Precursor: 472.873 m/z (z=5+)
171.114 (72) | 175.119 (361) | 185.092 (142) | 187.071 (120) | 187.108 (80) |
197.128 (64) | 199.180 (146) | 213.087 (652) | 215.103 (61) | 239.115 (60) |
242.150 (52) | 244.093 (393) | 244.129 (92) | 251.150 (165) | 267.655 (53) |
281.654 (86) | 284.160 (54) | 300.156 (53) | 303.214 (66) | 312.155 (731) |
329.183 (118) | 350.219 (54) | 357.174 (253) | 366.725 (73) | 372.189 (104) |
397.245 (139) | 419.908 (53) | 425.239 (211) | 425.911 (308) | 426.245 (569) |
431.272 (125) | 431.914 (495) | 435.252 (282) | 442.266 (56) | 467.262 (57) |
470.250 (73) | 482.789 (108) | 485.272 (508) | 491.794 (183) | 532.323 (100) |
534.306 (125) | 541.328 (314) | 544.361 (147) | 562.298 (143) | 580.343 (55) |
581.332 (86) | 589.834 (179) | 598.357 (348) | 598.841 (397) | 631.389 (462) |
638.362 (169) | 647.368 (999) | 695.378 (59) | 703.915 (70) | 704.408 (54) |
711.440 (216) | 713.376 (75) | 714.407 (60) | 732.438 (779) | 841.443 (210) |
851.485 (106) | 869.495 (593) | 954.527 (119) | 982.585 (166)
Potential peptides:
- GGELLKDAGLLPDVLHTSLQKR (secure, 99%)
PTMs: none | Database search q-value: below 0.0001 | Protein: 2,3-bisphosphoglycerate-dependent phosphoglycerate mutase (gpmA, A0ABY6I7I8) | Residues: 43-64 | Species: Streptomyces peucetius | Observed mass: 2359.329 Da
Peak annotations:
m/z 171.114: int GL
m/z 175.119: y1
m/z 185.092: int PD-CO
m/z 187.071: int GE
m/z 187.108: int DV-CO
m/z 213.087: int PD
m/z 215.103: int DV
m/z 239.115: int HT
m/z 242.150: int LQ
m/z 244.093: b3
m/z 244.129: int KD
m/z 251.150: int LH
m/z 300.156: int GEL
m/z 303.214: y2
m/z 312.155: int PDV
m/z 329.183: a4
m/z 350.219: int VLH
m/z 357.174: b4
m/z 366.725: y6 2+
m/z 372.189: int KDAG
m/z 425.239: int LPDV
m/z 426.245: y7-H2O 2+
m/z 431.272: y3
m/z 431.914: y11 3+
m/z 435.252: y7 2+
m/z 482.789: y8-H2O 2+
m/z 491.794: y8 2+
m/z 532.323: y9-H2O 2+
m/z 534.306: b11 2+
m/z 541.328: y9 2+
m/z 544.361: y4
m/z 562.298: int PDVLH
m/z 580.343: b6-H2O
m/z 581.332: b6-NH3
m/z 589.834: y10-H2O 2+
m/z 598.357: b6
m/z 598.841: y10 2+
m/z 631.389: y5
m/z 638.362: y11-H2O 2+
m/z 647.368: y11 2+
m/z 695.378: b7-H2O
m/z 703.915: y12 2+
m/z 732.438: y6
m/z 841.443: b9
m/z 851.485: y7-H2O
m/z 869.495: y7
m/z 954.527: b10
m/z 982.585: y8

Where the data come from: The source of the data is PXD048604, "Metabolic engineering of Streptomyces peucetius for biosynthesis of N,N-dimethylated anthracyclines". The sample was obtained from Streptomyces peucetius subsp. caesius. Proteins were digested with trypsin. How were the spectra acquired? On Q Exactive HF, using HCD.